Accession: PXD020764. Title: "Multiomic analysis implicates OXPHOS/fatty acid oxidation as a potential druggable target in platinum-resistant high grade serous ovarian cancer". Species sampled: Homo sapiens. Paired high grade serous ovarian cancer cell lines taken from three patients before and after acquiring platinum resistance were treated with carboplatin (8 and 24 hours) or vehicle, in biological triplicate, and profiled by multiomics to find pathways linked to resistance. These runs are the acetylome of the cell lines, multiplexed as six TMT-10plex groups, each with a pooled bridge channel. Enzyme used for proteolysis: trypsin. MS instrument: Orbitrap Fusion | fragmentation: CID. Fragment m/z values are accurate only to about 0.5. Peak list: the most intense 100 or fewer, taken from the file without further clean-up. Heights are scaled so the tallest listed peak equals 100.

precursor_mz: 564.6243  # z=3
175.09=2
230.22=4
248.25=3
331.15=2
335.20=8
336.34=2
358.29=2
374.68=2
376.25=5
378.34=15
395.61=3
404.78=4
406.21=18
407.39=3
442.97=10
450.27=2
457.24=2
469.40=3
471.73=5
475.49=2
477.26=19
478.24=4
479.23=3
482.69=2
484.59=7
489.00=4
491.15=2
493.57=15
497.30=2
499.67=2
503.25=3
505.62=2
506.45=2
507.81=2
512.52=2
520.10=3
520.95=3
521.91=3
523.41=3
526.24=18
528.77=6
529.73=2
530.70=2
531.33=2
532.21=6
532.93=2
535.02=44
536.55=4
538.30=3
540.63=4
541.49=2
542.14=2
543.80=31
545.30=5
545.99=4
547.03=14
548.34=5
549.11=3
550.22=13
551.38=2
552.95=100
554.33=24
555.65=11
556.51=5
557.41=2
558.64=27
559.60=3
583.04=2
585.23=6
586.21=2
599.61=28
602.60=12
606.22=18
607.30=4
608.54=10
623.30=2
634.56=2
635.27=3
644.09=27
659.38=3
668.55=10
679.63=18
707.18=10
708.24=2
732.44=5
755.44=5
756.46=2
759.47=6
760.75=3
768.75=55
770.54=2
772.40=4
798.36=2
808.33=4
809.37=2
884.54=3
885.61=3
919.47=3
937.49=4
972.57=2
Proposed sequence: (+229.16)-NQLK(+42.01)ETTEAAC(+57.02)R (99%)
Mass error: -0.0 ppm; Explained intensity: 45%; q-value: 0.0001; Organism: Homo sapiens
Assigned peaks: 335.20 = y2+, 378.34 = b4++, 404.78 = y7++, 406.21 = y3+, 407.39 = y3+ 13C, 442.97 = b5++, 477.26 = y4+, 478.24 = y4+ 13C, 493.57 = b6++, 535.02 = b7-H2O++, 543.80 = b7++, 554.33 = y9++, 558.64 = prec-H2O+++, 599.61 = b8-H2O++, 606.22 = y5+, 607.30 = y5+ 13C, 608.54 = b8++, 644.09 = b9++, 679.63 = b10++, 755.44 = b4+, 756.46 = b4+ 13C, 759.47 = b11++, 808.33 = y7+, 809.37 = y7+ 13C, 884.54 = b5+, 937.49 = y8+